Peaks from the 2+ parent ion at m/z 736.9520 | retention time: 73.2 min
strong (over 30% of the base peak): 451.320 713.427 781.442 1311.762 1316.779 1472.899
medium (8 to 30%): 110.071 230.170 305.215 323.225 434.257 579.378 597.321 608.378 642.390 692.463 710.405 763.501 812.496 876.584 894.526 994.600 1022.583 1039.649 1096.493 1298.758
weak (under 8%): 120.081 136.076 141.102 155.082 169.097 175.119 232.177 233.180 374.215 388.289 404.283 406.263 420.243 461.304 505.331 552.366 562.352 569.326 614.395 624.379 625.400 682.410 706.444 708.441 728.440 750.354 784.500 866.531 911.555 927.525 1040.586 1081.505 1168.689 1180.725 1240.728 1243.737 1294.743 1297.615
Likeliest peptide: [+304.2071]-EYLALQK[+304.2071] (confidence 99%)
Modified residues: a TMTpro tag on the N-terminus and a TMTpro tag on K7
Formula: C56[13C]14H115N11[15N]4O18
Mass error: -0.1 ppm
Backbone bonds with an ion: 6 of 6
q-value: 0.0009
Precursor neutral mass: 1471.889 Da
Residues whose order the peaks leave open: none
Ion assignments:
precursor	1472.899
b4	781.442
y1	451.320
b3	710.405
b5	894.526
b1	434.257
y2	579.378
b2	597.321
y4	763.501
y3	692.463
whole tag	305.215
b6	1022.583
y6	1039.649
y5	876.584
a3	682.410
imm. Y	136.076
a1	406.263
y2-NH3	562.352
a2	569.326
a5	866.531
precursor-NH3²⁺	728.440

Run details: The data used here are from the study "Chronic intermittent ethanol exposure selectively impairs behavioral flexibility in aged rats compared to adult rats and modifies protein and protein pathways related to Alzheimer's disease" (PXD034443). Derived from Rattus norvegicus. Recorded for this sample: material: hippocampus; time: young adult (8 weeks old at start); tmt mix: ethanol gavage and water gavage rats; fraction: 8. Protease used: trypsin. Data were collected on Q Exactive HF.